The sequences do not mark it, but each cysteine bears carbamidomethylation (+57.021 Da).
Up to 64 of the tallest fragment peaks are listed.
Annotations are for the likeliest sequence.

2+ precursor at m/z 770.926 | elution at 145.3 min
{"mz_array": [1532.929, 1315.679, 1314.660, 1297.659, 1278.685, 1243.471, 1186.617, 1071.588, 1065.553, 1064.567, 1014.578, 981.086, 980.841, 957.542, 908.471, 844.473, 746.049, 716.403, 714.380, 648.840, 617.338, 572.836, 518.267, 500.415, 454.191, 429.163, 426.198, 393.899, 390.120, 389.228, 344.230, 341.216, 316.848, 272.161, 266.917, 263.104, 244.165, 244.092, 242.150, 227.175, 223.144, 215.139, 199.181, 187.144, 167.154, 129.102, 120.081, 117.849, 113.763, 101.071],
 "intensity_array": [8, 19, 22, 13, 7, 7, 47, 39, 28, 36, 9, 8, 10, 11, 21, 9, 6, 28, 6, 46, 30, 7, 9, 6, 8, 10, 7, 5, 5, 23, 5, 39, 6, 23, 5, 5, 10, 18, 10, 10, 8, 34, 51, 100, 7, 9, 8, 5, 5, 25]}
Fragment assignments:
ion	m/z
y4	518.267
y5 +V	617.338
y6 +V	716.403
y7 +Q	844.473
y8 +L	957.542
y9 +G	1014.578
y10 +G	1071.588
y11 +D	1186.617
y12 +Q	1314.660
y13^2 +L	714.380
b2 +IL	227.175
y2-NH3	244.092
y12-NH3	1297.659
y12-H2O^2	648.840
a2	199.181
Imm-Q	101.071
Proposed sequence: ILQDGGLQVVEKQN
Estimated probability: 0.90
Modifications: none; Formula: C66H113N19O23; Theoretical neutral mass: 1539.8257 Da; Backbone bonds with an ion: 10 of 13; From protein: D-3-phosphoglycerate dehydrogenase (PHGDH, O43175); Residues: 22-35; Taxon: Homo sapiens; Precursor neutral mass: 1539.837 Da; Stretches of unproven order: E11-N14

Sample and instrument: Organism of origin: Homo sapiens. Sample details: method: Q Exactive, LC-MS/MS. Precursor fragmentation: HCD.